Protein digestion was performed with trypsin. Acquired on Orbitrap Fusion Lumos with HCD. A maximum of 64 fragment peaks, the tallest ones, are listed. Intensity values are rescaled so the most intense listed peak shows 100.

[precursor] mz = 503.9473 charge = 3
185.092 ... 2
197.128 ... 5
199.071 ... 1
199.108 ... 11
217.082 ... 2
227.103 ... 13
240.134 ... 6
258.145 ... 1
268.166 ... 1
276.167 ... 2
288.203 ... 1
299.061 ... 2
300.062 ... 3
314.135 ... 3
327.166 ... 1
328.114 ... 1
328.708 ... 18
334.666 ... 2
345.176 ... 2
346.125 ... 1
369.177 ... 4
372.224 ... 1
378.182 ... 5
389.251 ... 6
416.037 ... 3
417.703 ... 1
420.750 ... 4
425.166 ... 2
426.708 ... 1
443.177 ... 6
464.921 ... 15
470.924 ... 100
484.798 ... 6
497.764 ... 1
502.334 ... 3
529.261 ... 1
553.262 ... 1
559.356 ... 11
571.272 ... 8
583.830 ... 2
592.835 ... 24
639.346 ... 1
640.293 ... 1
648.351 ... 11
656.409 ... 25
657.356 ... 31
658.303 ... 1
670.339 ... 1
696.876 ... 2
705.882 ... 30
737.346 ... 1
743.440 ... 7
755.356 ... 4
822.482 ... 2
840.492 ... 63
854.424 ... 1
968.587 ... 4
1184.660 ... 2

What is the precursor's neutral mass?
Subtract 1.00728 from the m/z and multiply the result by 3: 1508.820 Da.

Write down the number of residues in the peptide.
It contains 14 residues.

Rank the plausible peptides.
  VPESEKPSPGLLTR (almost certain)

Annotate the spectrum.
470.924 → y13³⁺
840.492 → y8
657.356 → y12²⁺
705.882 → y13²⁺
656.409 → y6
592.835 → y11²⁺
328.708 → y6²⁺
227.103 → int(PE)
648.351 → y12-H2O²⁺
199.108 → int(PE-CO)
559.356 → y5
571.272 → int(PESEK)
743.440 → y7
484.798 → y9²⁺
443.177 → int(PESE)
240.134 → int(EK-H2O)
389.251 → y3
197.128 → b2
420.750 → y8²⁺
968.587 → y9
314.135 → int(PES)
502.334 → y4
276.167 → y2
583.830 → y11-H2O²⁺
345.176 → int(SEK)
1184.660 → y11
185.092 → int(PS)
696.876 → y13-H2O²⁺
217.082 → int(ES)
822.482 → y8-H2O
258.145 → int(EK)
346.125 → int(ESE)
328.114 → int(ESE-H2O)
268.166 → int(PGL)
199.071 → int(ES-H2O)
854.424 → b8
327.166 → int(SEK-H2O)
372.224 → y7²⁺
670.339 → b6